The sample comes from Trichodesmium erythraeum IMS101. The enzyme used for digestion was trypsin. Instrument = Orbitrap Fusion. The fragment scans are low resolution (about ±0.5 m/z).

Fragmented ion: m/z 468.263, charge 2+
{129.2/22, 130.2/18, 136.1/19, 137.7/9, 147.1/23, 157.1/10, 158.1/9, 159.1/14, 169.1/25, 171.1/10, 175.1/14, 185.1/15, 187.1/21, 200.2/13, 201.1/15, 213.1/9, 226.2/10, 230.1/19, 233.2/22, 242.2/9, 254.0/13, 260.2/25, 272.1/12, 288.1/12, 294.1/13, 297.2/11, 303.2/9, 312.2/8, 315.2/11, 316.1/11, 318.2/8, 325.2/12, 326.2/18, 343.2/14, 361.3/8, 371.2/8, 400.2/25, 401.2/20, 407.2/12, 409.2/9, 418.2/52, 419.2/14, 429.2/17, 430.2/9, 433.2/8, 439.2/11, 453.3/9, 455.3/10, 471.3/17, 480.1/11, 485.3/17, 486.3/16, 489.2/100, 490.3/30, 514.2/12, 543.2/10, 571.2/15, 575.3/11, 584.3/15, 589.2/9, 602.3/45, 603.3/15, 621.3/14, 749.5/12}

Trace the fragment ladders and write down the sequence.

Given a precursor m/z of 468.263 and a charge of 2+, the neutral mass equals 934.511 Da.

For the y series, read from the C-terminus and start from water plus a proton (19.018):
y1 147.1: +128.1 = K/Q
y2 260.2: +113.1 = L/I
y3 361.3: +101.1 = T
y4 418.2: +56.9 = G
y5 489.2: +71.0 = A
y6 602.3: +113.1 = L/I
y7 749.5: +147.2 = F
Between the last y ion and the whole peptide (MH+): 186.0 = a gap (could be W, or A + D, or E + G, or S + V, in either order)

b ladder, read from the N-terminal end, beginning with a proton (1.007):
b ion 187.1: +186.1 = a gap (could be W, or A + D, or E + G, or S + V, in either order)
b ion 575.3: +388.2 = a stretch of undetermined residues
Remainder from the last b ion to MH+ minus water: 342.2 = a gap (could be R + W, in either order)

Partial sequence: [186.1 Da]FLAGTL(K/Q). Each L may be isoleucine.

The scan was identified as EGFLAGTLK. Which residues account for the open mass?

186.1 = EG (calculated 186.064)
The peptide's calculated mass is 934.512 Da.

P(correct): 99%
Labelled peaks:
- y5+, 489.2
- y4+, 418.2
- y6+, 602.3
- y5+ M+1, 490.3
- b2-H2O+, 169.1
- y2+, 260.2
- y1+, 147.1
- b2+, 187.1
- b4-H2O+, 429.2
- y5-H2O+, 471.3
- y6+ M+1, 603.3
- y6-H2O+, 584.3
- y3-H2O+, 343.2
- a2+, 159.1
- y4+ M+1, 419.2
- y7+, 749.5
- b6+, 575.3
- y2-H2O+, 242.2
- y3+, 361.3